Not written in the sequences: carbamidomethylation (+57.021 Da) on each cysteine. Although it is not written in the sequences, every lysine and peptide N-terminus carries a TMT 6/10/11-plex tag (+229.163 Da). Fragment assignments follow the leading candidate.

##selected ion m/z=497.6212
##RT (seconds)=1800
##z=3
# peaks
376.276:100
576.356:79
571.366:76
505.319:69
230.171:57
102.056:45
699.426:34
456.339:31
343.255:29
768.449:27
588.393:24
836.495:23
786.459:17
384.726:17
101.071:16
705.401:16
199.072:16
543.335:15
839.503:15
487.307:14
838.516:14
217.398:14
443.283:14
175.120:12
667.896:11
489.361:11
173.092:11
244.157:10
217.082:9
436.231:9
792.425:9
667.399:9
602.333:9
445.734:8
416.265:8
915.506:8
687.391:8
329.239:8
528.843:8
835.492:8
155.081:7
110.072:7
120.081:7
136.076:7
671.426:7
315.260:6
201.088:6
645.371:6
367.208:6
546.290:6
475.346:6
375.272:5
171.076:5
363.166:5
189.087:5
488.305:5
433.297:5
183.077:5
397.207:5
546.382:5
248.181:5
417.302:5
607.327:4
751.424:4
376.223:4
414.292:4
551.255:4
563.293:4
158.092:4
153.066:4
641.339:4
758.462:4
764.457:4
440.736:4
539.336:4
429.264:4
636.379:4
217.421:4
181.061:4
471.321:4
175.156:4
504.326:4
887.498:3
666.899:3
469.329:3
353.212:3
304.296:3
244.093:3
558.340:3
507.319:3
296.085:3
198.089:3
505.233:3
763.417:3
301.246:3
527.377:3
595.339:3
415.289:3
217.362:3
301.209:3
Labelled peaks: {"y_1 +K": 376.276, "y_2 +E": 505.319, "y_3 +A": 576.356, "y_4 +E": 705.401, "y_5 +S": 792.425, "b_1 +I": 343.255, "b_2 +L": 456.339, "b_3 +D": 571.366, "b_4 +Q": 699.426, "b_5 +S": 786.459, "b_6 +E": 915.506, "y_2-H2O": 487.307, "y_2-H2O²⁺": 244.157, "y_3-H2O": 558.340, "y_4-H2O": 687.391, "b_5-H2O": 768.449, "a_1": 315.260, "a_4": 671.426, "a_5": 758.462, "int. EA-CO": 173.092, "int. EA-H2O": 183.077, "int. SE-CO": 189.087, "int. SE-H2O": 199.072, "int. EA": 201.088, "int. SE": 217.082, "int. DQ": 244.093, "immonium Q": 101.071, "immonium E": 102.056, "tag ion": 230.171}
Peptide: ILDQSEAEK (0.99)
Calculated mass: 1489.8394 Da
Precursor error: +1.6 ppm
Matched intensity: 61%
Source protein: Major vault protein (Mvp, Q62667)
Species: Rattus norvegicus
Stretches of unproven order: none

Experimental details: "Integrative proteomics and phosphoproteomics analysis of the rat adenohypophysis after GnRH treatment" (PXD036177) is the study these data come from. Source species: Rattus norvegicus. The enzyme used for digestion was trypsin. Spectra from Q Exactive HF, fragmentation method HCD.